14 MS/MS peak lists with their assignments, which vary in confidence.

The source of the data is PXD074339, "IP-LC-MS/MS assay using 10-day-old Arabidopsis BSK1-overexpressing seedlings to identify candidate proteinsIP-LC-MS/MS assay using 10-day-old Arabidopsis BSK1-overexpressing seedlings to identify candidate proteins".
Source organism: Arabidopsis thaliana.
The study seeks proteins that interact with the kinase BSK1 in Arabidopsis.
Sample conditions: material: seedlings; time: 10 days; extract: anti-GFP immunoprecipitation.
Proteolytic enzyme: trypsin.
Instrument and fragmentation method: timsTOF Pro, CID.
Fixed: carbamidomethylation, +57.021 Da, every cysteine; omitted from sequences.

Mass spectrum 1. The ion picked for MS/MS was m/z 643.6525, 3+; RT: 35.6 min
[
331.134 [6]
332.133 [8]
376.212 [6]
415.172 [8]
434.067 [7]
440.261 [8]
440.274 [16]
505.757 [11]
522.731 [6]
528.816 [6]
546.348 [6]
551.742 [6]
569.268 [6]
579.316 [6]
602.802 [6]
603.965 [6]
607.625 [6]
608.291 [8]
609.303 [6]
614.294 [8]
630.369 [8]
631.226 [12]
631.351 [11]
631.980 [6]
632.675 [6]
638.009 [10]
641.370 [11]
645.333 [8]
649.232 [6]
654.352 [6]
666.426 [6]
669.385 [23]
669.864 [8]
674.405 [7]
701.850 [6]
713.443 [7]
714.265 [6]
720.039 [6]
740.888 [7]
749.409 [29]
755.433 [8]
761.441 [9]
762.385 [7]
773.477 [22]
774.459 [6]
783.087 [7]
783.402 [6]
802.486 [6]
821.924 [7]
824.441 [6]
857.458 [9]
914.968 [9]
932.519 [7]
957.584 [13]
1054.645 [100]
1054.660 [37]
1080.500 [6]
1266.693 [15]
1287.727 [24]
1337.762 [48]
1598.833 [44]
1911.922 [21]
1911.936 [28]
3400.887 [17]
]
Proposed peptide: TDNTCGPEPALVERIEK
ID confidence: 0.90
PTMs: only the fixed ones
Formula: C80H133N23O30S
Explained intensity: 36%
Measured neutral mass: 1927.936 Da
Order not fixed by the main ion series: T1-N3, P7-E8, A10-K17
Fragment ions: 331.134 b3, 631.226 b6-H2O, 649.232 b6, 669.385 y12^2, 740.888 y13-NH3^2, 749.409 y13^2, 957.584 y8, 1054.645 y9, 1337.762 y12, 1598.833 y14

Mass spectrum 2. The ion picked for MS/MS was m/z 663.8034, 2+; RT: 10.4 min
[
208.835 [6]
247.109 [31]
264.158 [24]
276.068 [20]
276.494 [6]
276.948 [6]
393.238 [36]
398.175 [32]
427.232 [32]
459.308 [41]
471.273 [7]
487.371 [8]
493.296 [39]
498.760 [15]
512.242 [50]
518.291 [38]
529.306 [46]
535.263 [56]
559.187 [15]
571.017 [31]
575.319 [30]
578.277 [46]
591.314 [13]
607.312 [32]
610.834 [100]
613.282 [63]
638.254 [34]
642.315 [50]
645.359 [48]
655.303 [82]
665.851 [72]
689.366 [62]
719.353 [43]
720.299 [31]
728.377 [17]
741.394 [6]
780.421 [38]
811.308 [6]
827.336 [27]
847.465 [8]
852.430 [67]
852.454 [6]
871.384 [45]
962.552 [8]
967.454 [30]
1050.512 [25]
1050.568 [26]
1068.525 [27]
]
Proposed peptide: GGGSTDYDDKVGR
ID confidence: 0.90
PTMs: none
Formula: C53H83N17O23
Explained intensity: 26%
Measured neutral mass: 1325.592 Da
Order not fixed by the main ion series: K10-R13
Fragment ions: 459.308 y4, 578.277 y10^2, 638.254 b7, 655.303 p-NH3^2, 689.366 y6, 852.430 y7, 967.454 y8, 1050.512 y9-H2O, 1068.525 y9

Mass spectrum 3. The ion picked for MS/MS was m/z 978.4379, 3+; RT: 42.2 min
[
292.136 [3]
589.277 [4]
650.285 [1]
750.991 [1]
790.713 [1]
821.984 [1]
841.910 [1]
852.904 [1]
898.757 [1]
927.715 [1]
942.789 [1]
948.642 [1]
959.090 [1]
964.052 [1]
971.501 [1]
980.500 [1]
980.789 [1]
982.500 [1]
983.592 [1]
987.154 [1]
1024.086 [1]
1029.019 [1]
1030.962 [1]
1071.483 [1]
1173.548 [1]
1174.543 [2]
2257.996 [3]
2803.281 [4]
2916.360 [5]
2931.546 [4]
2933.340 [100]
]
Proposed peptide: SHNSFTCQVTHEGDTVEKSLSPAECL
ID confidence: 0.60
Close rivals: other (0.40)
Measured neutral mass: 2932.292 Da
Fragment ions: 292.136 y2, 589.277 y5, 650.285 b11^2, 2257.996 b20

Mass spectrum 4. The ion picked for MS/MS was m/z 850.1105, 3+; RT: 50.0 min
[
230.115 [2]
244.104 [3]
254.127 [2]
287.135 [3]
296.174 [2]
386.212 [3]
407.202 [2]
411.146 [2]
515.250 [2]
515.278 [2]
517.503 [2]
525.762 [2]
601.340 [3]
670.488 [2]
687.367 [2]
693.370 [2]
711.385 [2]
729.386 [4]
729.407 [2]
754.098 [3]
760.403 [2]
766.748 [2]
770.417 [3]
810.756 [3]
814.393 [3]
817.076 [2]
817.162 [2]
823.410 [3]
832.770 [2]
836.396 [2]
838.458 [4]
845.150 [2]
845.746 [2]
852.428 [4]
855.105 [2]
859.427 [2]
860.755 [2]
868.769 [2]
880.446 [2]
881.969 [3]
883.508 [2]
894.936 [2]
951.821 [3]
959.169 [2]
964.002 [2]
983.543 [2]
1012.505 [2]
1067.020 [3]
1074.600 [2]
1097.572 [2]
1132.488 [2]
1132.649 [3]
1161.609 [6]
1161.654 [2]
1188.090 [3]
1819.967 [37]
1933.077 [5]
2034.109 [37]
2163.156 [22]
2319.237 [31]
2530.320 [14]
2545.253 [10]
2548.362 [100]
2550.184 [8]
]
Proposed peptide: TQGVETLGTIYSSSLFPNRAPPGR
ID confidence: 0.90
PTMs: none
Formula: C112H178N32O36
Explained intensity: 39%
Measured neutral mass: 2547.310 Da
Order not fixed by the main ion series: T1-Q2, T9-Y11, S12-R24
Fragment ions: 230.115 b2, 287.135 b3, 386.212 b4, 515.250 b5, 515.278 FPNR internal, 693.370 y13^2, 711.385 b7-H2O, 729.386 b7, 881.969 y16^2, 1819.967 y17, 1933.077 y18, 2034.109 y19, 2163.156 y20, 2319.237 y22

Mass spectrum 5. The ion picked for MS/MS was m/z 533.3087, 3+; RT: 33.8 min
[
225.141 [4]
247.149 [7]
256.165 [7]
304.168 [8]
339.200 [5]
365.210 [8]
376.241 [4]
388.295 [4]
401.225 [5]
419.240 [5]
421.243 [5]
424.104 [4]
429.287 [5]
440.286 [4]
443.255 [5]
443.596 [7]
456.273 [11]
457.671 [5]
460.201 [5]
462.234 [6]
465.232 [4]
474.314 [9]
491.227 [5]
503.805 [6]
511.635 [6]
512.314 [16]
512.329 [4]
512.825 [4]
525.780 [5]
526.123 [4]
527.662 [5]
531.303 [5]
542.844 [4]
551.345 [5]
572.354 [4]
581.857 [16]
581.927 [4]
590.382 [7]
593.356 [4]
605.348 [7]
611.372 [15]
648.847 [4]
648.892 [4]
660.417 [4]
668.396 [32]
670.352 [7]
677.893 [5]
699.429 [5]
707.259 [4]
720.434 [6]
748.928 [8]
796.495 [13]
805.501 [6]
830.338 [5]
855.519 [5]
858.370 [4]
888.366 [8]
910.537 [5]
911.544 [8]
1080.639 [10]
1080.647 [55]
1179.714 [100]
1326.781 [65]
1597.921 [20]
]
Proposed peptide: TGLFVGLNKGHVVTR
ID confidence: 0.99
PTMs: none
Formula: C72H120N22O19
Explained intensity: 48%
Measured neutral mass: 1596.904 Da
Order not fixed by the main ion series: T1-G2, V12-R15
Fragment ions: 247.149 FV internal, 304.168 FVG internal, 401.225 b4-H2O, 419.240 b4, 474.314 y4, 503.805 y9-NH3^2, 512.314 y9^2, 593.356 y5-H2O, 611.372 y5, 668.396 y6, 720.434 y13^2, 796.495 y7, 910.537 y8, 1080.639 y10, 1179.714 y11, 1326.781 y12

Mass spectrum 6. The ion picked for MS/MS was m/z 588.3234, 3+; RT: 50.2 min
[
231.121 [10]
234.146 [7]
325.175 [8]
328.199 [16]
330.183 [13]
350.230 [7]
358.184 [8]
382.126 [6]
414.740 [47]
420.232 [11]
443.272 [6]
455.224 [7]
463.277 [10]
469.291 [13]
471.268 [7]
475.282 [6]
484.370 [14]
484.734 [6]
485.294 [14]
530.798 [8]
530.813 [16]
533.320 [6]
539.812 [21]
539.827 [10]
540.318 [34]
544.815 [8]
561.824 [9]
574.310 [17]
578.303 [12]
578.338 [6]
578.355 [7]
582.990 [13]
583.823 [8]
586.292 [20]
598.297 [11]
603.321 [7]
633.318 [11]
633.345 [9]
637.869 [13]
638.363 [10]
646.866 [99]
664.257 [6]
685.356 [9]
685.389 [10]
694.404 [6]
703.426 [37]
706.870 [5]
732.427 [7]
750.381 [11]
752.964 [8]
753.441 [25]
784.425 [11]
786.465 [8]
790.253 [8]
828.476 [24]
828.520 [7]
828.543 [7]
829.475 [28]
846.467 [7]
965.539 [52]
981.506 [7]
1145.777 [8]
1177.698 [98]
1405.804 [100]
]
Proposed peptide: (-17.03)-QFVIDVLHPGRANVSK
ID confidence: 0.90
PTMs: cyclisation to pyroglutamate on the N-terminus
Formula: C80H127N23O22
Explained intensity: 51%
Measured neutral mass: 1761.948 Da
Order not fixed by the main ion series: Q1-V3, P9-V14, S15-K16
Fragment ions: 234.146 y2, 330.183 a3, 358.184 b3, 414.740 y8^2, 443.272 a4, 471.268 b4, 530.798 y10-H2O^2, 539.812 y10^2, 586.292 b5, 637.869 y12-H2O^2, 646.866 y12^2, 685.356 b6, 694.404 y13-H2O^2, 706.870 b13-H2O^2, 828.476 y8, 965.539 y9, 1177.698 y11, 1405.804 y13

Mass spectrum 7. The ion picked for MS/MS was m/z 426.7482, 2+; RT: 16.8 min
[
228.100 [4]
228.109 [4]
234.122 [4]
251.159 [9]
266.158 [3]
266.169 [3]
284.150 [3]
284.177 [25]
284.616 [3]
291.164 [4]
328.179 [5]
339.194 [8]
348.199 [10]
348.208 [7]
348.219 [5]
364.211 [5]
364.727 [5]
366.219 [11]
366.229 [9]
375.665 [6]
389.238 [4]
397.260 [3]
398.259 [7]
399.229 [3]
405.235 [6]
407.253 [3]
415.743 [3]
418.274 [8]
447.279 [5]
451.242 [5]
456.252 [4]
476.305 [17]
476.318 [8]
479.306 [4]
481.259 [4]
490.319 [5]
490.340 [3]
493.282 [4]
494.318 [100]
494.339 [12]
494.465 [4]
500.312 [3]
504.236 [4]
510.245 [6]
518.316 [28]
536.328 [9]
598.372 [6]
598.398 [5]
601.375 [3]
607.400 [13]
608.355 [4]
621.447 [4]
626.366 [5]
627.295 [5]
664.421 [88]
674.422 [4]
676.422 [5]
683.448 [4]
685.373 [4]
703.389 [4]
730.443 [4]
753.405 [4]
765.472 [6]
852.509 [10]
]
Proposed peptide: STGLPLHK
ID confidence: 0.99
PTMs: none
Formula: C38H65N11O11
Explained intensity: 48%
Measured neutral mass: 851.482 Da
Order not fixed by the main ion series: H7-K8
Fragment ions: 228.100 b3-H2O, 284.177 y2, 348.208 PLH internal, 397.260 y3, 456.252 b5, 476.305 y4-H2O, 494.318 y4, 607.400 y5, 664.421 y6, 765.472 y7, 852.509 p

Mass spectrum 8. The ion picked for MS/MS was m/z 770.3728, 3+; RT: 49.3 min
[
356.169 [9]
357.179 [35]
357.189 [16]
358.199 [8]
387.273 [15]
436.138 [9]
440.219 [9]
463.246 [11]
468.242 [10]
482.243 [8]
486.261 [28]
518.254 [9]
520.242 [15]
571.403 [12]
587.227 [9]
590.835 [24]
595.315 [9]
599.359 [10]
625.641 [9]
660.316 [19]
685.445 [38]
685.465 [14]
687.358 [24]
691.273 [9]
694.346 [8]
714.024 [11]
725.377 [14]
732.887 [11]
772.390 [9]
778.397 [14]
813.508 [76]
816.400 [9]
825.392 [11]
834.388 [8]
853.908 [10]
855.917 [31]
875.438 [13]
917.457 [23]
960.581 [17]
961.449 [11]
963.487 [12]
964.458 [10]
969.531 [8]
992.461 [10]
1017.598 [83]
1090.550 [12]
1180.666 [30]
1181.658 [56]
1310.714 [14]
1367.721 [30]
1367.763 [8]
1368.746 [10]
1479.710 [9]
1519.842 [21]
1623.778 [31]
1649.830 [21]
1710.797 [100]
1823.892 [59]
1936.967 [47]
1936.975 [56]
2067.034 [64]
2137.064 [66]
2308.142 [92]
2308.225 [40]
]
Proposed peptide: TAAELLSCDEKALEDSLCKR
ID confidence: 0.90
PTMs: only the fixed ones
Formula: C94H161N27O36S2
Explained intensity: 27%
Measured neutral mass: 2308.097 Da
Order not fixed by the main ion series: T1-A2, A3-E4, C8-D9, E10-E14, D15-L17, C18-R20
Fragment ions: 463.246 y3, 468.242 b5-H2O, 486.261 b5, 599.359 b6, 778.397 y6, 855.917 y14^2, 961.449 b9, 1623.778 y13, 1710.797 y14, 1823.892 y15, 1936.967 y16, 2137.064 y18

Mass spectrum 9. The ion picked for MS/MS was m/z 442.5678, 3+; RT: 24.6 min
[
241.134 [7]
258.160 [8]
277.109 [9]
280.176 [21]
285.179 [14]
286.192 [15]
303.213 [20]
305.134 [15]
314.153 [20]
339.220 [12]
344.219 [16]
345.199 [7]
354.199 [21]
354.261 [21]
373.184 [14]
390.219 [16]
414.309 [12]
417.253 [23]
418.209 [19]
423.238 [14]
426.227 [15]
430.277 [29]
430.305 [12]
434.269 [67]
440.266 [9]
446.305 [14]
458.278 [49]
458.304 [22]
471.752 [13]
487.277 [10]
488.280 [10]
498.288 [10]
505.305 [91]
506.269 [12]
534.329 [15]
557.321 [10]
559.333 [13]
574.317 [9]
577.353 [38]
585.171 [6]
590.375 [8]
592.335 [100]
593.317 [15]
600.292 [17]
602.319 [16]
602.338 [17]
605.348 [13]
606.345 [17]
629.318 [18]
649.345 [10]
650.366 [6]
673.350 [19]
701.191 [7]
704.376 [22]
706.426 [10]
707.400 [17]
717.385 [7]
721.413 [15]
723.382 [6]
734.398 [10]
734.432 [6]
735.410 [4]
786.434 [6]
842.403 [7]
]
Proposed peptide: TRLSFESAMKR
ID confidence: 0.90
PTMs: none
Formula: C56H96N18O17S
Explained intensity: 40%
Measured neutral mass: 1324.682 Da
Order not fixed by the main ion series: T1-R2, L3-S4, K10-R11
Fragment ions: 241.134 b2-NH3, 258.160 b2, 286.192 y2-NH3, 303.213 y2, 434.269 y3, 440.266 b4-H2O, 458.278 b4, 488.280 y4-NH3, 505.305 y4, 574.317 y5-H2O, 577.353 a5, 592.335 y5, 605.348 b5, 734.398 b6

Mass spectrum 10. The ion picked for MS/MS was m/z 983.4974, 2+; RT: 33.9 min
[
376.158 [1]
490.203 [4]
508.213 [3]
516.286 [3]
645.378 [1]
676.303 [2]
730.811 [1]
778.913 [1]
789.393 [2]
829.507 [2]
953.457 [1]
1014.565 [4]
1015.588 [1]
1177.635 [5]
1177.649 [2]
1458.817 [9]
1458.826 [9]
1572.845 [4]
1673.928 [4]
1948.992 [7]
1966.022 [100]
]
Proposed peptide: YETNPALYGELAKGQSPK
ID confidence: 0.90
PTMs: none
Formula: C88H136N22O29
Explained intensity: 85%
Measured neutral mass: 1964.980 Da
Order not fixed by the main ion series: Y1-E2, P5-A6, G9-K13, G14-K18
Fragment ions: 376.158 b3-H2O, 490.203 b4-H2O, 508.213 b4, 516.286 y5, 676.303 b6, 789.393 b7, 1014.565 y10, 1177.635 y11, 1458.817 y14, 1572.845 y15, 1673.928 y16, 1966.022 p

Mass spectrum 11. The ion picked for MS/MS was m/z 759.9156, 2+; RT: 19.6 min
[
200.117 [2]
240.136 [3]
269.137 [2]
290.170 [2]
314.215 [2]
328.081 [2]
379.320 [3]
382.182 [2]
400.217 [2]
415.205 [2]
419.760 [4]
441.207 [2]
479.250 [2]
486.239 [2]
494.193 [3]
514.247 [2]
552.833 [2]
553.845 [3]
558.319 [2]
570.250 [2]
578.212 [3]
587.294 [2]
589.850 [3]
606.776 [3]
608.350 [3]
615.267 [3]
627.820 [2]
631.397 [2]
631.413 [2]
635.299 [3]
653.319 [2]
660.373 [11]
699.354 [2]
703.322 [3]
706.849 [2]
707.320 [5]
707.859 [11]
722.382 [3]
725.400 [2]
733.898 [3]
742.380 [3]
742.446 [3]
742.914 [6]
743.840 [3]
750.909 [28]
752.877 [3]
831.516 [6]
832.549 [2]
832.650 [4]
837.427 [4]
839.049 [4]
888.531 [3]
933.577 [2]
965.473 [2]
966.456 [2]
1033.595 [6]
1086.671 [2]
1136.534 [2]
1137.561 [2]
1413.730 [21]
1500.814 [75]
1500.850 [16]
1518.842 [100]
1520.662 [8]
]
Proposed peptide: QASQATTSITKLNR
ID confidence: 0.90
PTMs: none
Formula: C62H111N21O23
Explained intensity: 39%
Measured neutral mass: 1517.817 Da
Order not fixed by the main ion series: Q1-A2, S3-Q4, S8-I9, T10-R14
Fragment ions: 415.205 b4, 486.239 b5, 552.833 y10^2, 570.250 b6-NH3, 587.294 b6, 608.350 y11-NH3^2, 631.397 y5, 660.373 y12^2, 750.909 p-H2O^2, 831.516 y7, 1033.595 y9, 1518.842 p

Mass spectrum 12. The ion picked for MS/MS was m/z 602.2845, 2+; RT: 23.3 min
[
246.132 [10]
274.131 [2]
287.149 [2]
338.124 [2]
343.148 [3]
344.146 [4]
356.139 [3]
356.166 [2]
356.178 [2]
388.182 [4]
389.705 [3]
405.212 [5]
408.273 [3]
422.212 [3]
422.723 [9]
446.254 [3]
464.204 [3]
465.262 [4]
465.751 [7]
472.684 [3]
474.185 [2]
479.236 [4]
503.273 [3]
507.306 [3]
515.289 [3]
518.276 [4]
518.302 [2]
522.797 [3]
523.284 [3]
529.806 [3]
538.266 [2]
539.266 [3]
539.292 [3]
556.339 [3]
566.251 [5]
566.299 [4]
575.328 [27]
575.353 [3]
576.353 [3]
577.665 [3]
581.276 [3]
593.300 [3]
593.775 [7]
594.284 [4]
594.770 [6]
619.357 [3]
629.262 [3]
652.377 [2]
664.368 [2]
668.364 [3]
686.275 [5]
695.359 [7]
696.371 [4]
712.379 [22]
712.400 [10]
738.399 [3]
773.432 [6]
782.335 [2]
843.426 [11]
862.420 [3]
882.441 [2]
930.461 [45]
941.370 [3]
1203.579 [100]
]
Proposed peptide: CISMHGITER
ID confidence: 0.99
PTMs: only the fixed ones
Formula: C48H82N16O16S2
Explained intensity: 60%
Measured neutral mass: 1202.554 Da
Order not fixed by the main ion series: C1-I2, T8-R10
Fragment ions: 246.132 a2, 343.148 b3-H2O, 388.182 y3-NH3, 405.212 y3, 422.212 y7^2, 474.185 b4-H2O, 518.302 y4, 575.328 y5, 593.775 p-NH3^2, 629.262 b5, 686.275 b6, 695.359 y6-NH3, 712.379 y6, 843.426 y7, 930.461 y8, 1203.579 p

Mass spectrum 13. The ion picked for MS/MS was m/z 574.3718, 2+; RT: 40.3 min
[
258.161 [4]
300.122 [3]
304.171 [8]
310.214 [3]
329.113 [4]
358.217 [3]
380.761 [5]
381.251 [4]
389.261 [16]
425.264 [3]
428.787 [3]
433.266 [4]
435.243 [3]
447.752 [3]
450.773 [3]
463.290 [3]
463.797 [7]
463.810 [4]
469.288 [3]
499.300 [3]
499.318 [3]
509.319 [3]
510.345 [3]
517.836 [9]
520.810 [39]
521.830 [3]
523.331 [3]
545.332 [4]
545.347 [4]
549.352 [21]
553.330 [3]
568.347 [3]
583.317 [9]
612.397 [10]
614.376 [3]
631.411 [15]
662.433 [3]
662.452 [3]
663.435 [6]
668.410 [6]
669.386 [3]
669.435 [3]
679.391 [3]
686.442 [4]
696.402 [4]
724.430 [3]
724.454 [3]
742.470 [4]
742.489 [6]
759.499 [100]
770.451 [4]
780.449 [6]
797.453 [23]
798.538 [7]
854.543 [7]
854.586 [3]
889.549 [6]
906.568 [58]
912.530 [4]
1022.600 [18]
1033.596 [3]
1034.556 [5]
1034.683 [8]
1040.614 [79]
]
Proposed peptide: IKFPLVFRK
ID confidence: 0.99
PTMs: none
Formula: C58H94N14O10
Explained intensity: 40%
Measured neutral mass: 1146.729 Da
Order not fixed by the main ion series: V6-K9
Fragment ions: 310.214 PLV internal, 358.217 FPL internal, 389.261 b3, 433.266 y3-NH3, 469.288 b4-NH3, 509.319 y8-NH3^2, 517.836 y8^2, 549.352 y4, 662.433 y5, 742.470 y6-NH3, 759.499 y6, 889.549 y7-NH3, 906.568 y7, 1034.683 y8

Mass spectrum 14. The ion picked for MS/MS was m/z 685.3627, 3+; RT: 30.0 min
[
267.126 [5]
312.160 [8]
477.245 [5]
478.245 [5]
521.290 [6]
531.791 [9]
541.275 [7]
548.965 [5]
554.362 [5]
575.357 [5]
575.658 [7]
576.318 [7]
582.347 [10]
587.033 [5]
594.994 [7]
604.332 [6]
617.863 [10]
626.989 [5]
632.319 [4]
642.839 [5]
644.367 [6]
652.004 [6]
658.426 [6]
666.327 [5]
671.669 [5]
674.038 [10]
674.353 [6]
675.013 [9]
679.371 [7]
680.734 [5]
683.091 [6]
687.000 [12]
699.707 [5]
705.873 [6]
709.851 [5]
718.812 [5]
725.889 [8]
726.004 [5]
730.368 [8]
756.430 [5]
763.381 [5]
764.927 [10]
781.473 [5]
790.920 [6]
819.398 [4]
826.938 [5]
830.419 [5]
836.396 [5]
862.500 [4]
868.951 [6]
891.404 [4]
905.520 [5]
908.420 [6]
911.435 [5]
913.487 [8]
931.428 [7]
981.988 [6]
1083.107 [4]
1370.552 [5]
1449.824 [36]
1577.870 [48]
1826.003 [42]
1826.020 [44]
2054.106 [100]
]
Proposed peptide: DITFQNTAGPSKHQAVALR
ID confidence: 0.90
PTMs: none
Formula: C89H144N28O28
Explained intensity: 47%
Measured neutral mass: 2053.066 Da
Order not fixed by the main ion series: D1-I2, T3-F4, N6-T7, G9-Q14, A15-R19
Fragment ions: 312.160 b3-H2O, 477.245 b4, 582.347 y11^2, 617.863 y12^2, 679.371 p-H2O^3, 763.381 b14^2, 891.404 b8, 905.520 y8-NH3, 913.487 y17^2, 931.428 b9-NH3, 1449.824 y14, 1577.870 y15, 1826.003 y17, 2054.106 p